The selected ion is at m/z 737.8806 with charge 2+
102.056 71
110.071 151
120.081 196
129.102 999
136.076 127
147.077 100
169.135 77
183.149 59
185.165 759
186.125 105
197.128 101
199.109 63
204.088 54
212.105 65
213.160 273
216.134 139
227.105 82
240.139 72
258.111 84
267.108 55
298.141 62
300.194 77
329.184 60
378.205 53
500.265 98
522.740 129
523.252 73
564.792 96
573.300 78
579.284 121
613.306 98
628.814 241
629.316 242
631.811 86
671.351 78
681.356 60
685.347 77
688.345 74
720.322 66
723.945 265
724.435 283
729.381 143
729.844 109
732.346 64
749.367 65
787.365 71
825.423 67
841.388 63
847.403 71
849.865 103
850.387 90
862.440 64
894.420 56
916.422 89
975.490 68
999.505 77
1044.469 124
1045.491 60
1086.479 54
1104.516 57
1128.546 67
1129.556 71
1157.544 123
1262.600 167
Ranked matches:
1) VISAEKAYHEQLS - firm
Modifications: none
Calculated monoisotopic mass: 1473.7464 Da
Precursor mass error: +0.2 ppm
Share of listed intensity explained: 40%
Bond coverage: 9 of 12
Neutral mass: 1473.747 Da
What each peak is: y7+ 847.403, y8+ 975.490, y9+ 1104.516, y11+ 1262.600, y11++ 631.811, y12++ 688.345, b2+ 213.160, b3+ 300.194, b5+ 500.265, b10++ 564.792, b11++ 628.814, b12++ 685.347, y3-H2O+ 329.184, y10-H2O+ 1157.544, y10-H2O++ 579.284, a2+ 185.165, prec-NH3++ 729.381, imm. E 102.056, imm. H 110.071, imm. Y 136.076, b11++ iso1 629.316

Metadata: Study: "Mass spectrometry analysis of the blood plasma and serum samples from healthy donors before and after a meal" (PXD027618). Taxonomy: Homo sapiens. Healthy donors gave serum before a meal and 3, 5, 7 and 9 h after a meal to follow how microbiota-derived (non-human) peptides in the bloodstream change over time after food intake. Serum peptidomes were searched against a combined human and human-microbiota protein database. Conditions of this sample: material: blood serum; clinical group: healthy; extract: endogenous peptides (below 10 kDa ultrafiltrate, C18 desalted). Sample preparation did not include digestion with a protease. Data were collected on Q Exactive HF.